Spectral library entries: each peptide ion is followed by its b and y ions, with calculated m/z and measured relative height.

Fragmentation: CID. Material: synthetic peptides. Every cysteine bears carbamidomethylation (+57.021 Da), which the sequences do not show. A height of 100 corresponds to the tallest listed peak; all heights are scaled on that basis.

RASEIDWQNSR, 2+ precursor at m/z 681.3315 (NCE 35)
1205.555/6 y10; 1187.544/2 b10; 1134.517/3 y9; 1100.512/3 b9; 1047.485/1 y8; 986.469/6 b8; 918.443/7 y7; 858.410/5 b7; 805.359/4 y6; 690.332/78 y5
672.331/100 b6; 594.276/1 b10++; 557.304/5 b5; 550.760/1 b9++; 524.246/1 y8++; 504.252/1 y4; 493.738/1 b8++; 459.725/1 y7++; 444.220/7 b4; 429.709/1 b7++
403.183/1 y6++; 376.194/1 y3; 345.670/1 y5++; 315.178/1 b3; 279.156/1 b5++; 262.151/1 y2; 228.146/1 b2

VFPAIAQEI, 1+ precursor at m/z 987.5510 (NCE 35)
888.483/1 y8; 856.456/80 b8; 741.414/100 y7; 727.414/27 b7; 644.361/1 y6; 599.355/19 b6; 573.324/7 y5; 528.318/15 b5; 460.240/2 y4; 415.234/3 b4
389.203/2 y3; 344.197/1 b3

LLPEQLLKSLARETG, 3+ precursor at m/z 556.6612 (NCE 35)
1362.847/1 b12; 1022.624/1 b9; 935.592/1 b8; 861.479/1 y8; 807.497/1 b7; 796.972/1 b14++; 777.946/1 y14++; 746.448/1 b13++; 733.384/1 y7; 721.404/100 y13++
694.413/1 b6; 681.927/1 b12++; 672.878/1 y12++; 646.352/1 y6; 608.356/1 y11++; 603.876/1 b11++; 581.329/1 b5; 568.358/1 b10++; 533.268/8 y5; 511.816/2 b9++
468.300/1 b8++; 462.231/2 y4; 453.271/1 b4; 431.243/1 y8++; 367.196/1 y7++; 323.680/1 y6++; 306.130/1 y3; 267.138/1 y5++; 227.175/7 b2; 177.087/1 y2

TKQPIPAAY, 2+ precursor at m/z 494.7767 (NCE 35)
887.499/1 y8; 807.472/34 b8; 759.404/31 y7; 736.435/11 b7; 665.398/2 b6; 631.345/18 y6; 568.345/76 b5; 534.292/2 y5; 455.261/1 b4; 444.253/1 y8++
421.208/100 y4; 404.240/30 b8++; 358.208/15 b3; 333.203/1 b6++; 324.155/1 y3; 253.118/9 y2; 230.150/15 b2; 228.134/1 b4++; 182.081/16 y1

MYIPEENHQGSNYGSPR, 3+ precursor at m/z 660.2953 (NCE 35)
1102.502/1 y10; 1014.435/1 b8; 965.444/1 y9; 924.419/5 y16++; 902.883/1 b16++; 877.376/1 b7; 854.357/1 b15++; 842.887/22 y15++; 837.385/1 y8; 810.841/1 b14++
786.345/100 y14++; 782.330/1 b13++; 780.363/1 y7; 763.333/1 b6; 737.819/1 y13++; 700.799/1 b12++; 693.331/1 y6; 673.298/1 y12++; 643.777/1 b11++; 634.291/1 b5
608.776/1 y11++; 600.261/1 b10++; 579.289/1 y5; 571.750/1 b9++; 551.755/1 y10++; 505.248/1 b4; 483.225/1 y9++; 419.196/1 y8++; 416.225/1 y4; 408.195/12 b3
390.685/1 y7++; 359.204/1 y3; 347.169/1 y6++; 295.111/14 b2; 272.172/1 y2

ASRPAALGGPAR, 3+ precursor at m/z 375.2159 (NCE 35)
781.432/1 b9; 724.410/2 b8; 712.410/1 y8; 667.389/13 b7; 641.373/1 y7; 570.336/2 y6; 554.305/22 b6; 526.802/1 y11++; 483.286/3 y10++; 483.267/3 b5
475.264/1 b11++; 457.252/85 y5; 439.746/1 b10++; 405.235/1 y9++; 400.230/26 y4; 391.219/22 b9++; 362.709/34 b8++; 356.709/1 y8++; 343.209/19 y3; 334.198/100 b7++
321.190/9 y7++; 315.178/1 b3; 285.672/19 y6++; 277.656/4 b6++; 246.156/3 y2; 242.137/1 b5++; 229.130/21 y5++; 200.619/6 y4++; 175.119/2 y1; 172.108/12 y3++
159.076/1 b2; 158.092/1 b3++; 123.582/1 y2++

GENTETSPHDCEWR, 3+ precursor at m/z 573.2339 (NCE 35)
1357.496/1 b12; 1187.490/1 y9; 1086.442/1 y8; 999.410/1 y7; 953.396/1 b9; 902.357/1 y6; 830.836/1 y13++; 816.337/1 b8; 772.291/1 b13++; 766.315/100 y12++
765.298/2 y5; 719.284/1 b7; 709.294/20 y11++; 679.252/2 b12++; 658.770/42 y10++; 650.271/11 y4; 632.252/4 b6; 594.249/38 y9++; 543.725/23 y8++; 534.715/3 b10++
531.205/10 b5; 500.209/18 y7++; 490.241/2 y3; 477.202/1 b9++; 451.682/5 y6++; 402.162/8 b4; 361.198/9 y2; 301.114/3 b3; 187.071/8 b2; 181.103/1 y2++
175.119/1 y1